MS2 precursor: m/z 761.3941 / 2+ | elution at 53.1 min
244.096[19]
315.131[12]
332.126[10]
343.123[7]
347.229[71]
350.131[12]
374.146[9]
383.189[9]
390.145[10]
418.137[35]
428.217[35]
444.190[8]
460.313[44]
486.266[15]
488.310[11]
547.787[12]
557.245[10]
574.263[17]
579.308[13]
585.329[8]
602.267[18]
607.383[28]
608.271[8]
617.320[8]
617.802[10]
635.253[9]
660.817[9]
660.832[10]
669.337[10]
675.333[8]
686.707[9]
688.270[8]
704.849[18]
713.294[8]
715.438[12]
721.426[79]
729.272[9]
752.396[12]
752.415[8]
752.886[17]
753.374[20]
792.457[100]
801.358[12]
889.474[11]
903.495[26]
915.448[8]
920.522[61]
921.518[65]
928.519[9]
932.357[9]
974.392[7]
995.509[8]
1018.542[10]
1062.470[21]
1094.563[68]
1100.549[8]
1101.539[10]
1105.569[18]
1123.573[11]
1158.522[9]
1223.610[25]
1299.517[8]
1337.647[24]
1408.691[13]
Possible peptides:
1. IANEC(pam)QANFISIK - 99%
Calculated monoisotopic mass: 1520.7657 Da
Mass error: +5.2 ppm
Share of listed intensity explained: 67%
Bond coverage: 10 of 12
Protein's organism: Homo sapiens
Observed mass: 1520.774 Da
Termini: one end was not made by the enzyme
What each peak is:
244.096[19] "n/a"
315.131[12] "ANE internal"
332.126[10] "n/a"
343.123[7] "n/a"
347.229[71] "y3"
350.131[12] "n/a"
374.146[9] "n/a"
383.189[9] "n/a"
390.145[10] "n/a"
418.137[35] "NEC(pam) internal"
428.217[35] "b4"
444.190[8] "n/a"
460.313[44] "y4"
486.266[15] "n/a"
488.310[11] "n/a"
547.787[12] "y9(2+)"
557.245[10] "n/a"
574.263[17] "a5"
579.308[13] "n/a"
585.329[8] "n/a"
602.267[18] "b5"
607.383[28] "y5"
608.271[8] "n/a"
617.320[8] "n/a"
617.802[10] "n/a"
635.253[9] "n/a"
660.817[9] "y11-NH3(2+)"
660.832[10] "n/a"
669.337[10] "y11(2+)"
675.333[8] "n/a"
686.707[9] "n/a"
688.270[8] "n/a"
704.849[18] "y12(2+)"
713.294[8] "b6-NH3"
715.438[12] "n/a"
721.426[79] "y6"
729.272[9] "n/a"
752.396[12] "n/a"
752.415[8] "n/a"
752.886[17] "n/a"
753.374[20] "n/a"
792.457[100] "y7"
801.358[12] "b7"
889.474[11] "n/a"
903.495[26] "y8-NH3"
915.448[8] "n/a"
920.522[61] "y8"
921.518[65] "y8 M+1"
928.519[9] "n/a"
932.357[9] "n/a"
974.392[7] "n/a"
995.509[8] "n/a"
1018.542[10] "n/a"
1062.470[21] "b9"
1094.563[68] "y9"
1100.549[8] "n/a"
1101.539[10] "n/a"
1105.569[18] "n/a"
1123.573[11] "n/a"
1158.522[9] "b10-NH3"
1223.610[25] "y10"
1299.517[8] "n/a"
1337.647[24] "y11"
1408.691[13] "y12"

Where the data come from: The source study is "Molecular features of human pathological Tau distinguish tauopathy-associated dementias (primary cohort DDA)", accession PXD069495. Source organism: Homo sapiens. The sample: material: cerebral cortex; clinical group: Alzheimer disease; extract: sarkosyl-insoluble fraction. Proteins were subjected to digestion with trypsin. Mass spectrometer used: timsTOF Pro.